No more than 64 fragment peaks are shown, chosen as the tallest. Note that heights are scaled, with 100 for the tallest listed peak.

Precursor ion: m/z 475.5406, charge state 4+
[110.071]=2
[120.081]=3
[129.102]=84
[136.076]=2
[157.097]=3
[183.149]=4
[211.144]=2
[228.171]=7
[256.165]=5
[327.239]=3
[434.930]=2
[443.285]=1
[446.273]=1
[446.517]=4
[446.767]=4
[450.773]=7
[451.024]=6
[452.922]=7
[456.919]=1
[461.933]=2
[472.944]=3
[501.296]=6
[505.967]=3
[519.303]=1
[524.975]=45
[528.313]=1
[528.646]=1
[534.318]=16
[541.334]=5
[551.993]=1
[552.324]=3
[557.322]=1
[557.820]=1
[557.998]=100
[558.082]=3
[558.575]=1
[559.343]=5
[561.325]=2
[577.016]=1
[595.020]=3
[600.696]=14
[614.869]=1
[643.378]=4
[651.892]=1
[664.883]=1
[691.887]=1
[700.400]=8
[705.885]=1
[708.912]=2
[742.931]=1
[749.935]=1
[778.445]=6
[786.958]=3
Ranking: {"VKVGVNGFGRIGRLVTRA": "confident, 99%"}
Molecular formula: C84H147N29O21 | Calculated monoisotopic mass: 1898.1326 Da | Explained intensity: 81% | Cleavages seen: 8 of 17 | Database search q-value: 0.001 | Protein match: Glyceraldehyde-3-phosphate dehydrogenase (GAPDH, P04406) | Residues: 4-21 | Order not fixed by the main ion series: G7-R10, I11-L14, V15-A18
Identified fragments: y4 at 446.273, y8++ at 443.285, y12++ at 651.892, y12+++ at 434.930, y13++ +N at 708.912, y13+++ at 472.944, y14+++ +V at 505.967, y15++ +G at 786.958, y15+++ at 524.975, y16+++ +V at 557.998, y17+++ +K at 600.696, y17++++ at 450.773, b2 +VK at 228.171, b3 +V at 327.239, y10-NH3++ at 541.334, y11-NH3++ at 614.869, y12-NH3++ at 643.378, y13-NH3++ at 700.400, y14-NH3++ at 749.935, y15-NH3++ at 778.445, b2-NH3 at 211.144, int(VG-CO) at 129.102, int(VG) at 157.097, int(VGV) at 256.165, immonium F at 120.081, y17++++ 13C at 451.024

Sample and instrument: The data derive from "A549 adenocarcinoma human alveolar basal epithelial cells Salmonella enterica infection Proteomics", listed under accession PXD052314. Organisms in this study: Escherichia coli and Homo sapiens. Sample conditions: strain: A549; material: cells. The peptides were measured without protease digestion. Peptides were fragmented with HCD and the spectra were recorded on Orbitrap Exploris 480.